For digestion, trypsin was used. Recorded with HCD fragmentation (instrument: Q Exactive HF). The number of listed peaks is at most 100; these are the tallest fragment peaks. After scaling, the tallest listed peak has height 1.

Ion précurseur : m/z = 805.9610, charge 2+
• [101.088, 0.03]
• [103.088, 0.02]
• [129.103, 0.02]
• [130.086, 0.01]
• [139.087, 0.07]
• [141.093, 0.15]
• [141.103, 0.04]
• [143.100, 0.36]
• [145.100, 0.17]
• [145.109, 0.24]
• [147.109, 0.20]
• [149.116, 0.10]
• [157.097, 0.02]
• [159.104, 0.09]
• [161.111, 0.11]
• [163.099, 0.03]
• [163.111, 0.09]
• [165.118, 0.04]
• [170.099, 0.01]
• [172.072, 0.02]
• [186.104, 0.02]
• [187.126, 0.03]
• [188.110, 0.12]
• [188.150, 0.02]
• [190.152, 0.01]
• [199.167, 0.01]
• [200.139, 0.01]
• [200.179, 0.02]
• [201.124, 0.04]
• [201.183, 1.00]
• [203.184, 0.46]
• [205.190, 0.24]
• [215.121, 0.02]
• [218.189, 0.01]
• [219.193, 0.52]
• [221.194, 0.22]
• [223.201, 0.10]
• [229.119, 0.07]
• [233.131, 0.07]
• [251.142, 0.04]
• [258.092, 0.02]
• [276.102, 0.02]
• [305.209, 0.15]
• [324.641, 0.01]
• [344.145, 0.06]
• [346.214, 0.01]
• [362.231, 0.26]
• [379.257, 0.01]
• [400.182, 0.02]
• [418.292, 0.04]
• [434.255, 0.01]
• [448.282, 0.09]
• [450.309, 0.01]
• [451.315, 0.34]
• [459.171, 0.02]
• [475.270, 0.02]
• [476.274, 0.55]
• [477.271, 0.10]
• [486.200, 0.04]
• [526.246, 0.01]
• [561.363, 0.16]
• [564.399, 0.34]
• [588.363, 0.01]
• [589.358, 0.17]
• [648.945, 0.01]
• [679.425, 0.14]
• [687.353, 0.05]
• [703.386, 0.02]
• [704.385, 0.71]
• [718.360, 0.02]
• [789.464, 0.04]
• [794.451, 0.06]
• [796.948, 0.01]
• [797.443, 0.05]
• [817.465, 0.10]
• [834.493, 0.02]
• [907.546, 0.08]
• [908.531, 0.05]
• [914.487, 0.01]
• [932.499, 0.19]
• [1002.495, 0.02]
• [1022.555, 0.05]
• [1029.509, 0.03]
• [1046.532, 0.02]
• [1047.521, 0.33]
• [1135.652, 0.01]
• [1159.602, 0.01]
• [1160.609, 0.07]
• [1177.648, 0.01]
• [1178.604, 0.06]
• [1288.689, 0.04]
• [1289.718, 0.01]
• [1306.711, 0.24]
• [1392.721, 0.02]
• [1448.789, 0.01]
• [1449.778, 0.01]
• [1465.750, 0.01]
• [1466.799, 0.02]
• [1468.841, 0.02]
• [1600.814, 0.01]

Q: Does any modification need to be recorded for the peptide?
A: Yes, namely an iTRAQ 8-plex tag on the N-terminus, deamidation on N6 and an iTRAQ 8-plex tag on K9.

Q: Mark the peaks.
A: y1 +K(itraq8) = 451.315; y2 +L = 564.399; y3 +D = 679.425; y4 +N(deam) = 794.451; y6 +DI = 1022.555; y7 +I = 1135.652; b1 +(itraq8)-G = 362.231; b2 +N = 476.274; b3 +I = 589.358; b4 +D = 704.385; b5 +I = 817.465; b6 +N(deam) = 932.499; b7 +D = 1047.521; b8 +L = 1160.609; b4-17 = 687.353; b6-18 = 914.487; b7-18 = 1029.509; a2 = 448.282; a3 = 561.363; p-18^2 = 796.948; p-17^2 = 797.443; internal DIN(deam) = 344.145; internal DIN(deam)D = 459.171; tag ion = 305.209

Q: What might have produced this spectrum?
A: (itraq8)-GNIDIN(deam)DLK(itraq8) - secure, 99%